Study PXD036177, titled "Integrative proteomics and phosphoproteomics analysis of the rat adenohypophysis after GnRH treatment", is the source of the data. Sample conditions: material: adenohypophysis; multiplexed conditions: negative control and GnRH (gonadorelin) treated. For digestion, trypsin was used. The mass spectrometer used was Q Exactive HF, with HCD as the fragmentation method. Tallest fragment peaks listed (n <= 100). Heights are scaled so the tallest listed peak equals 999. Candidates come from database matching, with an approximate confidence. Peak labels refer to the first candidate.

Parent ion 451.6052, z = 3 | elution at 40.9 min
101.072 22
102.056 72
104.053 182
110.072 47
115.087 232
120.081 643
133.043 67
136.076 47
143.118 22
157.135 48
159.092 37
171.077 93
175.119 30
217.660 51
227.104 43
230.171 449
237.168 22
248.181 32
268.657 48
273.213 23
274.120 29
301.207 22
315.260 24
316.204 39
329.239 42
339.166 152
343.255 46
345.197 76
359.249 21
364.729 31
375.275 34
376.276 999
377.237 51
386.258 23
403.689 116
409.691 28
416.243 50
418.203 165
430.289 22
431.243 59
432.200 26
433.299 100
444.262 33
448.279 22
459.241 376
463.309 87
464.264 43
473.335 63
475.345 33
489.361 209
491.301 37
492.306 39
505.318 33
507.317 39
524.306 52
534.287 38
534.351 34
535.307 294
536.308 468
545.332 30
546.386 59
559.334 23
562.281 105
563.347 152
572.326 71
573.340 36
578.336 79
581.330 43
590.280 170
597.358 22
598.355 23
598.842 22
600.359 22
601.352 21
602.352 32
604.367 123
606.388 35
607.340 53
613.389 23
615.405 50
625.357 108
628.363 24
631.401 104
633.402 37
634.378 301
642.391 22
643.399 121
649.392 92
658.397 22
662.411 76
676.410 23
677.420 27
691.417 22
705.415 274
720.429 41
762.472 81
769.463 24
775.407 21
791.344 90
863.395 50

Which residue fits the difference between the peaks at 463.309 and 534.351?
The gap is 71.042, which matches alanine (A), residue mass 71.037.

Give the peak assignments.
{"376.276": "y1+ +K[TMT6plex]", "463.309": "y2+ +S", "534.351": "y3+ +A", "631.401": "y4+ +P", "316.204": "y4++", "364.729": "y5++ +P", "377.237": "b1+ +[TMT6plex]-F", "524.306": "b2+ +F", "625.357": "b3+ +T", "359.249": "y1-NH3+", "613.389": "y4-H2O+", "607.340": "b3-H2O+", "597.358": "a3+", "120.081": "immonium F", "230.171": "tag ion"}

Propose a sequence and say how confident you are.
[TMT6plex]-FFTPPASK[TMT6plex]
Conf.: near certain, 99%
Probably co-isolated: [TMT6plex]-FSAVALC[Carbamidomethyl]K[TMT6plex] (3+, m/z 451.94): b3+ 535.307, y2+ 536.308, b4+ 634.378, y3+ 649.392, b5+ 705.415, y4+ 720.429